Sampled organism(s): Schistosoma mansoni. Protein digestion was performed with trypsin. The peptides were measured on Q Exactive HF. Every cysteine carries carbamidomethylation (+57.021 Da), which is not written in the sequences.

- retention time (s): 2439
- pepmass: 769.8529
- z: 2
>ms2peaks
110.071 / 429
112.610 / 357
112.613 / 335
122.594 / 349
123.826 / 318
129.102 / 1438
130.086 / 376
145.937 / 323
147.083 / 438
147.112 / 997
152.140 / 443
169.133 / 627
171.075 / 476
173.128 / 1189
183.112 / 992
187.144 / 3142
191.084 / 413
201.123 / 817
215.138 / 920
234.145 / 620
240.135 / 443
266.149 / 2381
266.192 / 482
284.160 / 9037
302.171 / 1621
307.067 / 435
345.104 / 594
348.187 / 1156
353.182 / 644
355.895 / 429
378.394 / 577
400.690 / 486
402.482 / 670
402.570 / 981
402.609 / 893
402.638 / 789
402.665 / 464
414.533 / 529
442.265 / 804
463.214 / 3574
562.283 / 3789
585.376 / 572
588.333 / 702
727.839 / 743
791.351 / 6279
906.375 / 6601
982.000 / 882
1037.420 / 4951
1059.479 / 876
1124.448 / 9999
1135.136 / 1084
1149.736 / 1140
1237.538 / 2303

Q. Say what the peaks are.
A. y(1) at 147.112, y(2) at 234.145, y(3) at 348.187, y(4) at 463.214, y(5) at 562.283, y(8) at 791.351, y(9) at 906.375, y(10) at 1037.420, y(11) at 1124.448, y(12) at 1237.538, b(2) at 201.123, b(3) at 302.171, y(1)-H2O at 129.102, y(1)-NH3 at 130.086, b(2)-H2O at 183.112, b(3)-H2O at 284.160, a(2) at 173.128, int(TL-CO) at 187.144, int(TL) at 215.138, int(DGGD) at 345.104

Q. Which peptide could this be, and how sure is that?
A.
#1 LSTLSMDGGDVDNSK (99%)

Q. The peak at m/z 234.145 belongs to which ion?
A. The ion y(2) gives the peak at m/z 234.145; it corresponds to the last 2 residues (SK), charge 1+.

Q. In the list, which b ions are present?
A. b2 and b3.

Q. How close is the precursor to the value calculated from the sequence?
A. The calculated m/z equals 769.8538; accordingly, the error equals -1.1 ppm.

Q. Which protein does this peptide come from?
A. Vesicle-fusing ATPase (G4VMW9), residues 149 to 163.